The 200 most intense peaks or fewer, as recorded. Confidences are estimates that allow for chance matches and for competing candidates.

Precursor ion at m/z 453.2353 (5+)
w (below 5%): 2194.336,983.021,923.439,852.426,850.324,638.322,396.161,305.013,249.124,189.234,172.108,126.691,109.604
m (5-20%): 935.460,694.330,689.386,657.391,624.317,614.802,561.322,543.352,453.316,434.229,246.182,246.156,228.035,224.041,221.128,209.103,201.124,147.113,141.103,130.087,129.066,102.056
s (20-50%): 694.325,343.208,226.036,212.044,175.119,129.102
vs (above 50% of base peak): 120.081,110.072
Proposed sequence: HRDLGDLAGVPAHADISGHPAR
Conf.: high, 90%
Formula: C96H152N34O30 | Explained intensity: 38% | Source protein: ATP-dependent helicase/nuclease subunit A (addA, P23478) | Position in protein: 927-948 | Organism: Bacillus subtilis | Order not fixed by the main ion series: H1-D6, L7-G9, P11-A14, D15-I16, S17-H19
Matched peaks:
* 175.119 = y_1
* 246.156 = y_2
* 343.208 = y_3
* 172.108 = y_3²⁺
* 624.317 = y_6
* 852.426 = y_8
* 614.802 = y_12²⁺
* 694.325 = b_6
* 935.460 = b_9
* 110.072 = Imm-H

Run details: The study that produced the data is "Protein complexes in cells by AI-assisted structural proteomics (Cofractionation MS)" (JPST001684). The biological material was derived from Bacillus subtilis subsp. subtilis str. 168. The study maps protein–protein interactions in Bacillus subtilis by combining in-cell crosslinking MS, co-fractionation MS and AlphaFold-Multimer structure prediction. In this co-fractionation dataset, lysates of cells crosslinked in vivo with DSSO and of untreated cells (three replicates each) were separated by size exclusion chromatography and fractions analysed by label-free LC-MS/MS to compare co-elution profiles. Enzyme: trypsin. Mass spectrometer used: Q Exactive.